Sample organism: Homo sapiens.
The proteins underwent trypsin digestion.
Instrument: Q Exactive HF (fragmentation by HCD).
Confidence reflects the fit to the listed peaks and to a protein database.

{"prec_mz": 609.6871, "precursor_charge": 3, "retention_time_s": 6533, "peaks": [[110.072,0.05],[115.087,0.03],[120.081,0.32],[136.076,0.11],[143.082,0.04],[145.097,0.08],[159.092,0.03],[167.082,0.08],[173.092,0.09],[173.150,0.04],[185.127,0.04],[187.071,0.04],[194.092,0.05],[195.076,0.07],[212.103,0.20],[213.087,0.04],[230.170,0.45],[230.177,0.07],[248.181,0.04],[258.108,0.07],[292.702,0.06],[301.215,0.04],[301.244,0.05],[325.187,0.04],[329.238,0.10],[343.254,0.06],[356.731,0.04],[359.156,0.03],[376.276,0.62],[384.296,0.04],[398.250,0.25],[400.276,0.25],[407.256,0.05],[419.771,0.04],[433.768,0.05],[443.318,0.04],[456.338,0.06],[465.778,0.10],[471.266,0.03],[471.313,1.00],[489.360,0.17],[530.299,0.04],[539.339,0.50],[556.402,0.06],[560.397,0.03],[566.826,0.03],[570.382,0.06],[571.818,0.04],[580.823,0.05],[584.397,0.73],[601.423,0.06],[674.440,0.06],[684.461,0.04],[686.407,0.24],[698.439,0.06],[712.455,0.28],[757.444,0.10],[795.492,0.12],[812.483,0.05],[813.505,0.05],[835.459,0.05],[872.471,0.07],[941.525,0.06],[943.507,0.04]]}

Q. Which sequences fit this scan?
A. [TMT6plex]-VAALQTAADAFYK[TMT6plex]
How sure: 99%

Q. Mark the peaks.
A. 376.276 -> y1, 539.339 -> y2, 686.407 -> y3, 757.444 -> y4, 872.471 -> y5, 943.507 -> y6, 329.238 -> b1, 400.276 -> b2, 471.313 -> b3, 584.397 -> b4, 712.455 -> b5, 813.505 -> b6, 795.492 -> b6-H2O, 301.244 -> a1, 443.318 -> a3, 556.402 -> a4, 684.461 -> a5, 115.087 -> AA-CO internal, 143.082 -> AA internal, 145.097 -> TA-CO internal, 173.092 -> TA internal, 185.127 -> AL internal, 187.071 -> AD internal, 258.108 -> AAD internal, 359.156 -> TAAD internal, 120.081 -> imm. F, 136.076 -> imm. Y, 230.170 -> tag ion

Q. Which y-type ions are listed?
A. y1, y2, y3, y4, y5 and y6.

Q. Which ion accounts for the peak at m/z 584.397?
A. The peak at m/z 584.397 is assigned to b4, which represents the first 4 residues (VAAL), charge 1+.

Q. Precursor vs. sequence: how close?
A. Calc. m/z 609.6854, error +2.8 ppm.

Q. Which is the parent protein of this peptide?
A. Vacuolar protein sorting-associated protein 16 homolog (VPS16, Q9H269), residues 648 to 660.